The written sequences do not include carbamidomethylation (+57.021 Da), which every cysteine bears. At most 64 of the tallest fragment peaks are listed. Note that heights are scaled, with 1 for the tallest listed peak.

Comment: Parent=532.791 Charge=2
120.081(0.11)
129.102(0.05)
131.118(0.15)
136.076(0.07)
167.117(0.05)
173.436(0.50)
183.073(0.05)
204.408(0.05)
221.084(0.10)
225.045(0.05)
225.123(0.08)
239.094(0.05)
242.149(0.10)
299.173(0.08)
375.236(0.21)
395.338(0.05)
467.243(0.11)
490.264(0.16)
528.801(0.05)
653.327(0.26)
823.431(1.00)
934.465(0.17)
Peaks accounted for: 375.236 y3 +SLR, 490.264 y4 +D, 653.327 y5 +Y, 823.431 y7 +GL, 242.149 b2 +LQ, 299.173 b3 +G, 934.465 y8-NH3, 467.243 y8-H2O++, 225.123 b2-NH3, 136.076 immonium Y
Sequence: LQGLYDSLR
Probability: 99%
Mods: none; Molecular formula: C47H77N13O15; Calculated mass: 1063.5662 Da; Bond coverage: 5 of 8; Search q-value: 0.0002; Observed mass: 1063.567 Da; Order not shown by the fragments: L1-Q2, S7-R9

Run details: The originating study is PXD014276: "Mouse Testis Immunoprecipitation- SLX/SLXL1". Sample organism: Mus musculus. Recorded for this sample: material: testis lysate; treatment: SLX/SLXL1 antibody immunoprecipitation. Digestion enzyme: trypsin. For these spectra the fragmentation method was HCD.